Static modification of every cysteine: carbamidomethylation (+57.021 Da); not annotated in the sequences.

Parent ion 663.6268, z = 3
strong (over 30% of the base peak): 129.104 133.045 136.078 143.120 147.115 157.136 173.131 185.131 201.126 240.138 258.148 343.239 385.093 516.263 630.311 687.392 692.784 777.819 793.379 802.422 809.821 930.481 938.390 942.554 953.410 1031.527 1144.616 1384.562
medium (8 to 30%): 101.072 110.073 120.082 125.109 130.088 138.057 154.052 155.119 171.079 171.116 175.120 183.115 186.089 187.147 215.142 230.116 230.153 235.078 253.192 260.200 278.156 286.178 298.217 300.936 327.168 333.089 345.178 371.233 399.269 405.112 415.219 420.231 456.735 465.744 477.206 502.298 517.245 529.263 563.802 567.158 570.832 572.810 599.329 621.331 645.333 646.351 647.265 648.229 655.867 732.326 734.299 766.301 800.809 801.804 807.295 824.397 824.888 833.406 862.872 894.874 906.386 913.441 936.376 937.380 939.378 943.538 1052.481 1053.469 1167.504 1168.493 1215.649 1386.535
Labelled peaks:
  147.115 y1 +K
  278.156 y2 +M
  415.219 y3 +H
  529.263 y4 +N
  630.311 y5 +T
  793.379 y6 +Y
  953.410 y7 +C
  477.206 y7^2
  1052.481 y8 +V
  1167.504 y9 +D
  1384.562 y11 +GC
  692.784 y11^2
  766.301 y12^2 +M[+15.9949]
  809.821 y13^2 +S
  894.874 y15^2 +GI
  938.390 y16^2 +S
  201.126 b2 +LS
  258.148 b3 +G
  371.233 b4 +I
  937.380 b9
  129.104 y1-H2O
  130.088 y1-NH3
  936.376 y7-NH3
  734.299 y12-CH4SO^2
  777.819 y13-CH4SO^2
  800.809 y13-H2O^2
  862.872 y15-CH4SO^2
  906.386 y16-CH4SO^2
  183.115 b2-H2O
  240.138 b3-H2O
  173.131 a2
  230.153 a3
  343.239 a4
  143.120 int(GI-CO)
  171.116 int(GI)
  235.078 int(SM[+15.9949])
  333.089 int(GCD)
  110.073 imm H
  133.045 imm C(cam)
  136.078 imm Y
Proposed peptide: LSGISM[+15.9949]GCDVCYTNHMK, 0.99
Mods: oxidation on M6
Chemical formula: C80H129N23O28S4
Monoisotopic mass: 1987.8260 Da
Error: +16.3 ppm
Backbone bonds with an ion: 15 of 16
From protein: Ethanolamine ammonia-lyase large subunit (eutB, A0AAW9JR96)
Position in protein: 354-370

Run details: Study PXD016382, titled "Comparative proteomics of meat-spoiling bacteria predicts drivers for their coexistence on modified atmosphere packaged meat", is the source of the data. The proteins underwent trypsin digestion. Fragmentation: HCD; instrument: Q Exactive HF-X.